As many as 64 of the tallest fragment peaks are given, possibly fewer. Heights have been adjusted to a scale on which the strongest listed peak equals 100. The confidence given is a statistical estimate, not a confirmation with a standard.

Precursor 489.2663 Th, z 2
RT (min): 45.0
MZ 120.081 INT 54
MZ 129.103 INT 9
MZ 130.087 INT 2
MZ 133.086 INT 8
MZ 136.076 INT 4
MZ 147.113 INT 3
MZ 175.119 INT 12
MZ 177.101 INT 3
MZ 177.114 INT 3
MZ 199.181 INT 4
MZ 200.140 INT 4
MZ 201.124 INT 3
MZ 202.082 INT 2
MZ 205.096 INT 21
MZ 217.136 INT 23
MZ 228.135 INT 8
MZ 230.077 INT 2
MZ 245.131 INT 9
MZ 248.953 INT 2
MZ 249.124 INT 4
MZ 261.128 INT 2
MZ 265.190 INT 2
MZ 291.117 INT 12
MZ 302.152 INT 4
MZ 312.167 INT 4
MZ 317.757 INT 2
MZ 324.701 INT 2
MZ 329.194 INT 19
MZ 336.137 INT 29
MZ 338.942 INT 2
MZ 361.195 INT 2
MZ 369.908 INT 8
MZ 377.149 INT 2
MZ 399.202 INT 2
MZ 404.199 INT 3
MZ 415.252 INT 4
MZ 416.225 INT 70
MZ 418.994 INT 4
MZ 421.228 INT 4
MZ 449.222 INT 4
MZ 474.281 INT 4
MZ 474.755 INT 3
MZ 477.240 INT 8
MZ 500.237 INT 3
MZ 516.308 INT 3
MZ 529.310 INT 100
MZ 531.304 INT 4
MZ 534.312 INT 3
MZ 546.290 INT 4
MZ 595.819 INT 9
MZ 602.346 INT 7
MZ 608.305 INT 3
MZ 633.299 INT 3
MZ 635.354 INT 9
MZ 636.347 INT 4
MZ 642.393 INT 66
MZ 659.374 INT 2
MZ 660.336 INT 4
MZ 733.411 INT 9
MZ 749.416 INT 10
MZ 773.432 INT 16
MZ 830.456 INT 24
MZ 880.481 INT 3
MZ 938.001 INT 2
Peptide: FGMLLSPGR
Certainty: 99%
PTMs: none
Chemical formula: C44H72N12O11S
Monoisotopic mass: 976.5164 Da
Taxon: Homo sapiens
Residues whose order the peaks leave open: P7-G8
Annotation: immonium F 120.081, y1 175.119, a2 177.101, int(LS) 201.124, b2 205.096, int(ML-CO) 217.136, int(ML) 245.131, int(GML) 302.152, y3-NH3 312.167, y3 329.194, b3 336.137, y4-NH3 399.202, y4 416.225, a4 421.228, b4 449.222, y5 529.310, y6 642.393, y7 773.432, y8 830.456

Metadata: The sample comes from Homo sapiens. The technique used to fragment the peptides was HCD.